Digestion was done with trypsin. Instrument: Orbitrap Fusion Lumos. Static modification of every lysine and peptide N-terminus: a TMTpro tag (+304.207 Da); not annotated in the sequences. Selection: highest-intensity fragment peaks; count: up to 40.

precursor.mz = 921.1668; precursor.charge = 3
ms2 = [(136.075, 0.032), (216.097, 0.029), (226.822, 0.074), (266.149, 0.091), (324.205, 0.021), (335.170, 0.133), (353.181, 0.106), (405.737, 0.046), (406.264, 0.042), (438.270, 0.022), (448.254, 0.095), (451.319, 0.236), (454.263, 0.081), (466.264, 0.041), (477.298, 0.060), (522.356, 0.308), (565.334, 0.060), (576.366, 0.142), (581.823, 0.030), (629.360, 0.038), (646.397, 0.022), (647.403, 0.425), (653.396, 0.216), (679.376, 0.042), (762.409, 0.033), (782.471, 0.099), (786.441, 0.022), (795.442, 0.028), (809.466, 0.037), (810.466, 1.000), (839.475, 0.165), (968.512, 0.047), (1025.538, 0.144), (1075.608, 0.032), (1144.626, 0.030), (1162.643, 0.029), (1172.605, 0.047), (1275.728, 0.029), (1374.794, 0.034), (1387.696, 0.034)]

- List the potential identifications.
  TAVAYPPASLVNTFGEWMAK
Confidence: confident

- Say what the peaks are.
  {"136.075": "imm. Y", "216.097": "int. NT", "266.149": "int. PPA", "353.181": "int. PPAS", "406.264": "b1", "451.319": "y1", "466.264": "int. PPASL", "477.298": "b2", "522.356": "y2", "565.334": "int. PPASLV", "576.366": "b3", "647.403": "b4", "653.396": "y3", "782.471": "a5", "810.466": "b5", "839.475": "y4", "968.512": "y5", "1025.538": "y6", "1075.608": "b8", "1144.626": "b9-H2O", "1162.643": "b9", "1172.605": "y7", "1275.728": "b10", "1374.794": "b11", "1387.696": "y9"}

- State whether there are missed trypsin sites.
  None were missed.

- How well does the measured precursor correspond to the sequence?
  Using the theoretical m/z of 921.1675, one obtains an error of -0.7 ppm.

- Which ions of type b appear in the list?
  b1, b2, b3, b4, b5, b8, b9, b10 and b11.